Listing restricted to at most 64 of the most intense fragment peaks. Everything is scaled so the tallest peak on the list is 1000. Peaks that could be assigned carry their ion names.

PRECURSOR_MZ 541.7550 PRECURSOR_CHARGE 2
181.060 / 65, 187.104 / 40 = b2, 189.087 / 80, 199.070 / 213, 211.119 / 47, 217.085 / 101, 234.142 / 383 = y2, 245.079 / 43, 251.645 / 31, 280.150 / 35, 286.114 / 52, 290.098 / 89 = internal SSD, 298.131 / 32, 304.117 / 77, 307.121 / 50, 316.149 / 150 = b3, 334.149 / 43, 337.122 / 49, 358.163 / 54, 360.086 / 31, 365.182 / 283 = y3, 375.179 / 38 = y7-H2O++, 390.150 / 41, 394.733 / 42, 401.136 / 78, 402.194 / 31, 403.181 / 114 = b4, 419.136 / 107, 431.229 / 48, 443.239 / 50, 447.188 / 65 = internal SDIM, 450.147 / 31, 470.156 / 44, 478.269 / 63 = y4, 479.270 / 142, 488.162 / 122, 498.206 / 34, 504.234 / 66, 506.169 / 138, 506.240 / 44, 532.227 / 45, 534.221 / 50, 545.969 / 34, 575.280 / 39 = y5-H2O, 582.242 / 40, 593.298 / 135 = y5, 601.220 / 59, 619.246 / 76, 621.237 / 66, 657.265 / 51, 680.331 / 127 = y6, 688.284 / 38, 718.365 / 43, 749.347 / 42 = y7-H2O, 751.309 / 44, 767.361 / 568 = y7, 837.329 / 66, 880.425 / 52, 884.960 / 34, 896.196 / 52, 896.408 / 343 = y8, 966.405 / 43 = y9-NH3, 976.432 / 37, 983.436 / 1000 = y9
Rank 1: VSESSDIMSK
Reliability: confident, 99%
Mods: none; Calculated mass: 1081.4961 Da; Intensity explained: 56%; Precursor neutral mass: 1081.495 Da; Specificity: one end was not made by the enzyme

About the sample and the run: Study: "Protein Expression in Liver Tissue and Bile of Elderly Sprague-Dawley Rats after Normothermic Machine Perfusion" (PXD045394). organism=Rattus norvegicus. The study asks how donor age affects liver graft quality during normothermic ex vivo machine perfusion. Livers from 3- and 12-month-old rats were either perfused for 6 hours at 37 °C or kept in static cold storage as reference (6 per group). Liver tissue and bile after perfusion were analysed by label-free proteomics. Sample details: strain: Sprague-Dawley; material: liver tissue. enzyme=trypsin. Instrument: impact II.